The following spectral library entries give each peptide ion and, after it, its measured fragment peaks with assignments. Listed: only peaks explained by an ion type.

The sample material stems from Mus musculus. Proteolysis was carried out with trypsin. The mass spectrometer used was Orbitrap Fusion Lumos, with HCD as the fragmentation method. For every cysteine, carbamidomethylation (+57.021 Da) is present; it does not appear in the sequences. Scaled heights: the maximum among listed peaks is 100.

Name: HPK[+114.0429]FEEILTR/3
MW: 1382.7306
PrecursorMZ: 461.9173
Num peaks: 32
175.119 17 y1
187.144 22 int LT-28
195.129 3 y3^2
197.129 5 int LT-18
215.139 9 int LT
235.119 18 b2
259.140 6 y2-17
276.166 30 y2
368.182 3 b5-18^2
372.224 3 y3-17
389.251 100 y3
432.702 4 b6-18^2
441.711 3 b6^2
459.254 9 b3-18
477.257 3 b3
502.333 55 y4
606.311 3 b4-18
613.367 9 y5-18
616.307 3 int PK[+114.0429]FE
623.845 9 y9^2
624.334 10 b4
631.379 43 y5
648.302 3 int K[+114.0429]FEE
735.357 6 b5-18
742.408 9 y6-18
745.355 6 int PK[+114.0429]FEE
753.368 4 b5
760.413 12 y6
864.399 11 b6-18
882.410 16 b6
907.483 10 y7
995.481 3 b7
Match confidence: 99%

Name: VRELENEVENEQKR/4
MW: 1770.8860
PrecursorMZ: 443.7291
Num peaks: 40
175.118 30 y1
201.122 26 int EV-28
211.107 8 int EV-18
216.096 14 int EN-28
226.080 22 int EN-18
229.117 13 int EV
239.149 25 b2-17
244.090 24 int EN
256.176 15 b2
303.214 17 y2
329.169 8 y5-17^2
337.681 27 y5^2
343.160 9 int NEV
357.223 19 a3
385.219 65 b3
393.198 92 y6-18^2
402.202 72 y6^2
431.272 30 y3
451.738 70 y7^2
470.309 33 a4
498.303 100 b4
507.252 25 y8-18^2
516.260 16 y8^2
528.278 9 int RELE
560.311 26 y4
564.768 24 y9-17^2
573.282 26 y9^2
599.347 21 a5
627.346 82 b5
657.331 20 y5-17
674.358 68 y5
724.365 10 b6-17
741.386 44 b6
750.363 15 y12-17^2
785.389 16 y6-18
786.373 26 y6-17
803.397 88 y6
853.403 15 b7-17
870.436 17 b7
902.462 20 y7
Match confidence: 99%

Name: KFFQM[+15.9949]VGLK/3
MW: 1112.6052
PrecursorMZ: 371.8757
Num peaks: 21
120.080 92 imm. F
129.102 91 y1-18
130.086 48 y1-17
147.112 82 y1
258.160 10 b2-18
259.144 10 b2-17
260.196 20 y2
267.148 33 b4-18^2
276.171 14 b2
317.219 100 y3
405.228 14 b3-18
406.215 10 b3-17
416.288 63 y4
423.238 33 b3
499.322 17 y5-64
534.273 33 b4-17
551.299 23 b4
563.321 11 y5
627.385 9 y6-64
634.332 11 b5-64
774.452 10 y7-64
Match confidence: 99%

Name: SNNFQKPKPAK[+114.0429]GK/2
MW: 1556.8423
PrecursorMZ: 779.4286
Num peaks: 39
202.082 34 b2
204.134 11 y2
226.154 6 int KP
234.123 6 int NF-28
257.160 8 int QK
262.118 6 int NF
276.134 7 int FQ
299.098 6 b3-17
316.124 24 b3
390.176 6 int NFQ
411.233 11 int PAK[+114.0429]
435.199 14 a4
446.270 19 y3
463.193 29 b4
517.307 5 y4
539.328 3 int KPAK[+114.0429]
574.227 13 b5-17
591.253 9 b5
614.361 77 y5
621.867 6 y10^2
636.383 15 int PKPAK[+114.0429]
677.862 4 b11^2
678.366 4 b11^2 M+1
678.884 9 y11^2
693.406 4 int PKPAK[+114.0429]G
702.323 4 b6-17
735.908 4 y12^2
736.412 4 y12^2 M+1
742.450 9 y6
770.421 6 prec-18^2
770.917 28 prec-17^2
839.512 100 y7
944.492 7 b8
967.602 30 y8
1078.635 13 y9-17
1095.652 9 y9
1112.580 4 b10
1242.734 6 y10
1354.716 4 b11
Match confidence: 99%

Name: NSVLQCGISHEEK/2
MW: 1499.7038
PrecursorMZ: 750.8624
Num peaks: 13
129.102 21 y1-18
174.087 23 a2
202.082 44 b2
283.140 40 b3-18
301.151 96 b3
414.236 24 b4
629.290 40 y5
742.370 29 y6
799.398 51 y7
959.430 74 y8
1070.458 72 y9-17
1087.481 37 y9
1200.571 100 y10
Match confidence: 99%